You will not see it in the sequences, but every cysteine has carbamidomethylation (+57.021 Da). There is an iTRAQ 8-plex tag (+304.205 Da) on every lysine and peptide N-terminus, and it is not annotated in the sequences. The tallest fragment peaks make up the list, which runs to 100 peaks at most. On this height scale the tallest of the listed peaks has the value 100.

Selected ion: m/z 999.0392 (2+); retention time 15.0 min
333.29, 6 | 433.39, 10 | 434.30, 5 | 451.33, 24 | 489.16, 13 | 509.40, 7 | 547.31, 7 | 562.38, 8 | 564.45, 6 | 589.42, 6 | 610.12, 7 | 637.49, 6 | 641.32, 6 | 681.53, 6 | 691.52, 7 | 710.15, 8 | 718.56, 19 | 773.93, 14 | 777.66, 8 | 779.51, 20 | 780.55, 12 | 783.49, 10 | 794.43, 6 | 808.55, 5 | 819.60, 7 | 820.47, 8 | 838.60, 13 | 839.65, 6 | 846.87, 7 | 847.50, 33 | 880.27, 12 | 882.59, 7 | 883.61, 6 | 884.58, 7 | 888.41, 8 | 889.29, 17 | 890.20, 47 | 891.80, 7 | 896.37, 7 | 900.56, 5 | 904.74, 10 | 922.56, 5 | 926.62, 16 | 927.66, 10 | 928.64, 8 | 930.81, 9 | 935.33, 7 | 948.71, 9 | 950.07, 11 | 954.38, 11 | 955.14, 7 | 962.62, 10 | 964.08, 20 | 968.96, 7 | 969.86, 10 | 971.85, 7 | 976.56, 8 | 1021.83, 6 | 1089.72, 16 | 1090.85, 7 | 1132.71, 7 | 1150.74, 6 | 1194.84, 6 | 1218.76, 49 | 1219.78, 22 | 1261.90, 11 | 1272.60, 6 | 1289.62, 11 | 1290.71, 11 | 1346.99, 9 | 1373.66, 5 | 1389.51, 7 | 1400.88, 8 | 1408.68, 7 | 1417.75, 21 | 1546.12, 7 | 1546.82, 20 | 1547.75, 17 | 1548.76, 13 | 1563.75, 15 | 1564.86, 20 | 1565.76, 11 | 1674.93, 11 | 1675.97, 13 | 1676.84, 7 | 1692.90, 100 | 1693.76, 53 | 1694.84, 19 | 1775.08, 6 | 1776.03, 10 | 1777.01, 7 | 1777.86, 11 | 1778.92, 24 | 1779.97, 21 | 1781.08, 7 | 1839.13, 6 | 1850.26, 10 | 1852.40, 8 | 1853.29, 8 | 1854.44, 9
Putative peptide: QREEEIEAQEK (confident)
Modified residues: only the fixed ones
Precursor mass error: -2.4 ppm
Matched intensity: 32%
Bonds covered: 10 of 10
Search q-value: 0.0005
From protein: DnaJ homolog subfamily C member 8 (Dnajc8, Q642C0)
Precursor neutral mass: 1996.064 Da
Order not fixed by the main ion series: none
Assigned peaks:
433.39,b1 or y1-H2O
451.33,y1
562.38,y2-H2O
589.42,b2
691.52,y3-NH3
718.56,b3
773.93,b10++ or y10-H2O++
779.51,y4
780.55,y4 isotope
819.60,a4
847.50,b4
976.56,b5
1089.72,b6
1090.85,b6 isotope
1132.71,y7-H2O
1150.74,y7
1218.76,b7
1219.78,b7 isotope
1272.60,b8-NH3
1289.62,b8
1290.71,b8 isotope
1408.68,y9
1417.75,b9
1546.82,b10
1547.75,b10 isotope
1564.86,y10
1565.76,y10 isotope

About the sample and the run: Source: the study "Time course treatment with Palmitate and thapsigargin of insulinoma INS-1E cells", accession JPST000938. The analysed material came from Rattus rattus. Sample conditions: material: INS-1E insulinoma cells; strain: INS-1E. Enzymatic digestion was performed using trypsin. How were the spectra acquired? On LTQ Orbitrap Velos, using CID. Expect fragment mass errors of up to 0.5 m/z.